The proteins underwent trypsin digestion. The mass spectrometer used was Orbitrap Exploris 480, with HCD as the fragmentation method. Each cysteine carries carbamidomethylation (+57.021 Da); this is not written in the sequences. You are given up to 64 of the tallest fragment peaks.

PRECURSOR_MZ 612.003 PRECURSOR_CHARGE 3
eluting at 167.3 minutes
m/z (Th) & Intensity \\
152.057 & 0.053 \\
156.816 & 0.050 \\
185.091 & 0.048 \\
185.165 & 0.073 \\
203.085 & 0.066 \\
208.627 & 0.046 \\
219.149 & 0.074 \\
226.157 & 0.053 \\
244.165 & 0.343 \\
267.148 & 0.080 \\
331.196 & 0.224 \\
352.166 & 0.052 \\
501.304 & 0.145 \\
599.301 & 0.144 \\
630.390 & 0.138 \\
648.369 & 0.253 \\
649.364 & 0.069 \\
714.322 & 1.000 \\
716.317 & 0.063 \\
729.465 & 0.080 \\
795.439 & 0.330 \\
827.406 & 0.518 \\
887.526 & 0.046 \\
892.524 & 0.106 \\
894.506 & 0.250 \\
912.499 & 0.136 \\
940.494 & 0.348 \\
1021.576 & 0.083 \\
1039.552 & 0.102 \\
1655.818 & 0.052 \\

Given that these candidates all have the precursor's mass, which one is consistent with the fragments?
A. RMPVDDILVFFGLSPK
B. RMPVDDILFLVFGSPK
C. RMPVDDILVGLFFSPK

The answer is A. Matched fragment ions of the b and y series: 11 for A, 7 for B and 9 for C.

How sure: 99%
Labelled peaks:
  185.091 int SP
  226.157 y2-H2O
  244.165 y2
  331.196 y3
  352.166 int FFG
  501.304 y5
  599.301 b5
  648.369 y6
  714.322 b6
  795.439 y7
  827.406 b7
  894.506 y8
  912.499 a8
  940.494 b8
  1039.552 b9